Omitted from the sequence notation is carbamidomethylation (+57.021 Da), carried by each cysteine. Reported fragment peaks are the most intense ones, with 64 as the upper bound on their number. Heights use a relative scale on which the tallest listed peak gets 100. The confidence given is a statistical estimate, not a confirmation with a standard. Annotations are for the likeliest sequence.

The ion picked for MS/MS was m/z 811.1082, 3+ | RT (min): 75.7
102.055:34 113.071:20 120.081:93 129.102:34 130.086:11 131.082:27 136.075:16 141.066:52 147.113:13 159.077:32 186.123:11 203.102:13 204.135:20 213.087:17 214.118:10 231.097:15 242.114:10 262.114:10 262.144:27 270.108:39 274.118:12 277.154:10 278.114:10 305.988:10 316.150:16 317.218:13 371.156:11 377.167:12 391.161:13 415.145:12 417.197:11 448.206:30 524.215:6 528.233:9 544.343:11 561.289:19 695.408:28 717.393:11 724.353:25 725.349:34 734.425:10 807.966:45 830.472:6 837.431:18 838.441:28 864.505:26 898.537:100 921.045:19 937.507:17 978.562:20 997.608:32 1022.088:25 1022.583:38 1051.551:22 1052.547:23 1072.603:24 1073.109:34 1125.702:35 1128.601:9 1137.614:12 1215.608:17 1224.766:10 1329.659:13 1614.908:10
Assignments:
147.113  y1
204.135  y2
317.218  y3
544.343  y5
898.537  y8
997.608  y9
1125.702  y10
1224.766  y11
734.425  y13²⁺
1614.908  y14
807.966  y14²⁺
864.505  y15²⁺
921.045  y16²⁺
978.562  y17²⁺
1022.088  y18²⁺
1072.603  y19²⁺
159.077  b2
129.102  y1-H2O
130.086  y1-NH3
186.123  y2-H2O
1128.601  y20-NH3²⁺
141.066  b2-H2O
270.108  b3-H2O
371.156  b4-H2O
131.082  a2
203.102  int. TE-CO
213.087  int. TE-H2O
214.118  int. NV
231.097  int. TE
316.150  int. SDL
391.161  int. FEN
417.197  int. TSDL
695.408  int. PKENLL
102.055  imm(E)
120.081  imm(F)
1022.583  y18²⁺ 13C
1073.109  y19²⁺ 13C
Plausible peptides: {"GTETSDLIFENVKVPKENLLGK": "99%"}
Source protein: Acyl-CoA dehydrogenase, short-chain specific (acdB, Q188I5); Taxon: Clostridioides difficile
Further peaks fit a co-eluting peptide: GSFNYNVIYIADDK, 2+, precursor 809.89. Ions: y3 377.167, y4 448.206, y5 561.289, y6 724.353, y7 837.431

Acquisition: Sample species: Clostridioides difficile 630. Protease: trypsin. The fragmentation method was HCD, and the measurements were made on Q Exactive HF.